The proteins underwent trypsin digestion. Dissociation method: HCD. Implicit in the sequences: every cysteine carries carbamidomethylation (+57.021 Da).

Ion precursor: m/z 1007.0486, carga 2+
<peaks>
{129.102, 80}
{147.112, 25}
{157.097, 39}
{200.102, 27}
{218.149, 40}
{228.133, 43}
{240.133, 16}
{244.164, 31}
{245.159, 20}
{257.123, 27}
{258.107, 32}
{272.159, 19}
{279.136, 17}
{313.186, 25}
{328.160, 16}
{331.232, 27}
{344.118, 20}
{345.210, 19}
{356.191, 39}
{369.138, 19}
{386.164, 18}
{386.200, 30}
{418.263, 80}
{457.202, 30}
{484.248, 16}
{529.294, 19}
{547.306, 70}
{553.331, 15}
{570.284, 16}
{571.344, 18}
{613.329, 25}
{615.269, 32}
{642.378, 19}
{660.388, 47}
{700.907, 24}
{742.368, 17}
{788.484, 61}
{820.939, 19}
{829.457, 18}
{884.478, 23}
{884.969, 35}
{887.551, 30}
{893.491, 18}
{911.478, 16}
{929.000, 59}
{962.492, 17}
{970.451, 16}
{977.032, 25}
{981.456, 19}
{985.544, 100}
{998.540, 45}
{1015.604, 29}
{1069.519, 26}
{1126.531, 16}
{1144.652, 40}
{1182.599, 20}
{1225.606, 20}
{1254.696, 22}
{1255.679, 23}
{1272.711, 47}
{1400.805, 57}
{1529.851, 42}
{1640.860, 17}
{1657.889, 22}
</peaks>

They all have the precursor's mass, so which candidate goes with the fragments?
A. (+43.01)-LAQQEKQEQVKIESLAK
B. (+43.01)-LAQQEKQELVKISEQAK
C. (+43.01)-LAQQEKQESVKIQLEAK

Answer: A

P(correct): 99%
Ion assignments: 129.102 = a1, 147.112 = y1, 157.097 = b1, 200.102 = int AQ, 218.149 = y2, 228.133 = b2, 257.123 = int QQ, 258.107 = int QE, 272.159 = int SLA, 328.160 = int AQQ, 331.232 = y3, 356.191 = b3, 386.164 = int QQE, 386.200 = int QEK, 418.263 = y4, 457.202 = int AQQE, 484.248 = b4, 529.294 = y5-18, 547.306 = y5, 642.378 = y6-18, 660.388 = y6, 700.907 = y12^2, 788.484 = y7, 820.939 = y14-17^2, 829.457 = y14^2, 884.478 = y15-18^2, 884.969 = y15-17^2, 887.551 = y8, 893.491 = y15^2, 929.000 = y16^2, 981.456 = b8-17, 998.540 = precursor-17^2, 1015.604 = y9, 1144.652 = y10, 1225.606 = b10, 1254.696 = y11-18, 1255.679 = y11-17, 1272.711 = y11, 1400.805 = y12, 1529.851 = y13, 1657.889 = y14